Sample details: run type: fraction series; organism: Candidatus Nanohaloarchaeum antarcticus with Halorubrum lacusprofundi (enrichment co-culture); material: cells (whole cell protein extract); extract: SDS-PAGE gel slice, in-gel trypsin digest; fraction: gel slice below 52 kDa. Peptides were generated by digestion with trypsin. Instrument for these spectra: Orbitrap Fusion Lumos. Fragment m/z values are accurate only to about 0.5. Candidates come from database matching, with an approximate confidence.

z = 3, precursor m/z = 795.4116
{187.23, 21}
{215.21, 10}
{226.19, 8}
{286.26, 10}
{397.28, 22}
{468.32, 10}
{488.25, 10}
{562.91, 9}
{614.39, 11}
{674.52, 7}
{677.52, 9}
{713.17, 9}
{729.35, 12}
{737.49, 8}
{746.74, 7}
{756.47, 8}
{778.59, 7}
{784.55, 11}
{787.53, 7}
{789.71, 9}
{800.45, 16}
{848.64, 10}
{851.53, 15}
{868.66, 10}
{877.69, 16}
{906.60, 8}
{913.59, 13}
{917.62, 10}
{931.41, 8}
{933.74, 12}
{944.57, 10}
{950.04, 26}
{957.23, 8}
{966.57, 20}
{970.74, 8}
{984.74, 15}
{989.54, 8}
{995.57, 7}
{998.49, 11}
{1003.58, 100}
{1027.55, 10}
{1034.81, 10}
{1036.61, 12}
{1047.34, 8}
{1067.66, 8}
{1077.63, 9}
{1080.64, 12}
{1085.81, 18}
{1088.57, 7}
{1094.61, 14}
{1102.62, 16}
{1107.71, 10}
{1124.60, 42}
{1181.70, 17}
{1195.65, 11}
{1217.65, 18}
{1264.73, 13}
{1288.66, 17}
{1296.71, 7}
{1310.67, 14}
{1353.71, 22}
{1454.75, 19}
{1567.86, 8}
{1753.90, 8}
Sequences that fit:
#1 TITTTLGELTGDSGAN(deam)NTKLTFK [90%]
#2 TITTTLGELTGDSGANN(deam)TKLTFK [5%]
Localization is not certain.
Modified residues: deamidation on N16 | Monoisotopic mass: 2383.2119 Da | Error: +0.5 ppm | Intensity explained: 45% | Backbone bonds with an ion: 14 of 22 | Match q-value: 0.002 | Measured neutral mass: 2383.213 Da
Peak labels (best match): 187.23 [a2] | 215.21 [b2] | 674.52 [b14++] | 677.52 [y13++] | 737.49 [y6] | 784.55 [y15++] | 789.71 [parent-H2O+++] | 851.53 [y7] | 868.66 [y17-H2O++] | 877.69 [y17++] | 966.57 [y8] | 984.74 [y19++] | 995.57 [b20++] | 1003.58 [a10] | 1077.63 [y10-NH3] | 1085.81 [y21++] | 1088.57 [b11] | 1094.61 [y10] | 1181.70 [y11] | 1296.71 [y12] | 1353.71 [y13] | 1454.75 [y14] | 1567.86 [y15] | 1753.90 [y17]